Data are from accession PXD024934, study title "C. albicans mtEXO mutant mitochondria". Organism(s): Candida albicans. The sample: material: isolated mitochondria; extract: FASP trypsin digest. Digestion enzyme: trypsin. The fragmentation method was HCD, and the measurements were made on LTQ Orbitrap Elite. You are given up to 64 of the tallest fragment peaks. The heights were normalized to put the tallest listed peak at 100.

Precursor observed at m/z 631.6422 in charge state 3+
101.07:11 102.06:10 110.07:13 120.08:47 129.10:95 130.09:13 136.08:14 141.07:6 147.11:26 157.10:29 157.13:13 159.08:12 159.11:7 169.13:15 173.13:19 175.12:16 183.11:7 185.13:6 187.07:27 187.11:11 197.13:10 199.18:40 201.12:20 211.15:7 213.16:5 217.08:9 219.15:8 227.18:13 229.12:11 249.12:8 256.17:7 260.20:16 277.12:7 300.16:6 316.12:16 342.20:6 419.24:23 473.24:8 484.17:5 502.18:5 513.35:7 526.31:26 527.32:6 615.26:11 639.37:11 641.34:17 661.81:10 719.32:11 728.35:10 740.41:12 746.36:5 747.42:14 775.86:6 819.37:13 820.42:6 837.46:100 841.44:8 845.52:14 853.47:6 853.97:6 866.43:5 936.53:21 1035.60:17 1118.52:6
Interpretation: GVVSLDGFDHDDFTQLK
Estimated probability: 0.99
Modified residues: none
Calculated monoisotopic mass: 1891.8952 Da
Mass error: +5.0 ppm
Matched intensity: 30%
Bond coverage: 9 of 16
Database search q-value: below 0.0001
Protein's organism: Candida albicans
Precursor neutral mass: 1891.905 Da
Stretches of unproven order: G1-V2, G7-F8, D9-H10, D11-Q15
Ion assignments: {"y1": 147.11, "y2": 260.20, "y7": 866.43, "y9": 1118.52, "y11^2": 661.81, "y12^2": 719.32, "y13^2": 775.86, "b2": 157.10, "b3": 256.17, "y1-NH3": 130.09, "a2": 129.10, "immonium Q": 101.07, "immonium H": 110.07, "immonium F": 120.08}
Likely interfering peptide: LLDTDTSIVVPVDTHIR, charge 3, m/z 632.02; its peaks: y1 175.12, b2 227.18, b3 342.20, y4 526.31, y5 641.34, y6 740.41, b7 746.36, y7 837.46, y8 936.53, y9 1035.60